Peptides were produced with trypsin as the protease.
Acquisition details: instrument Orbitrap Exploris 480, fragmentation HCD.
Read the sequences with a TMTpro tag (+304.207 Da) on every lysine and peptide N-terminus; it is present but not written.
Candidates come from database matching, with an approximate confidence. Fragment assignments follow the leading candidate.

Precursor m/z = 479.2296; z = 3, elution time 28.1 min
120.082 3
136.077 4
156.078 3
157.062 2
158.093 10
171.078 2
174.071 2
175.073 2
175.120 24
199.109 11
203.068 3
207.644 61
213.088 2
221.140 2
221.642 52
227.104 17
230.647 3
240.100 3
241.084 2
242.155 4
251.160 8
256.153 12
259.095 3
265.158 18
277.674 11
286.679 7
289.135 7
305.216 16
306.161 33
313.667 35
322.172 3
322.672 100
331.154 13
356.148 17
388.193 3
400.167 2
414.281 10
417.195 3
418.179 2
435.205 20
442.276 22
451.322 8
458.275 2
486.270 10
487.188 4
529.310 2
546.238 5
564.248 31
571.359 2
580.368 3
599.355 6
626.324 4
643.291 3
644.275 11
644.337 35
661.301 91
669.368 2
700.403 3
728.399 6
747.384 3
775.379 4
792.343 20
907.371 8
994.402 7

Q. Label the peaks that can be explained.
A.
y1-NH3	158.093
int. SD-CO	175.073
y1	175.120
int. PE-CO	199.109
int. SD	203.068
b1++	221.642
int. PE	227.104
int. EE-H2O	241.084
b2-H2O++	256.153
int. EE	259.095
b2++	265.158
y2-NH3	289.135
intact tag	305.216
y2	306.161
b3-H2O++	313.667
b3++	322.672
y5++	331.154
int. PEE	356.148
b4++	388.193
a1	414.281
y3-H2O	417.195
y3-NH3	418.179
y3	435.205
b1	442.276
int. MPEE	487.188
b2	529.310
y4-H2O	546.238
y4	564.248
b3-H2O	626.324
y5-H2O	643.291
y5-NH3	644.275
b3	644.337
y5	661.301
a4	747.384
b4	775.379
y6	792.343
y7	907.371
y8	994.402

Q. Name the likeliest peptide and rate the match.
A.
#1 HSDMPEEMR (prob. 0.99)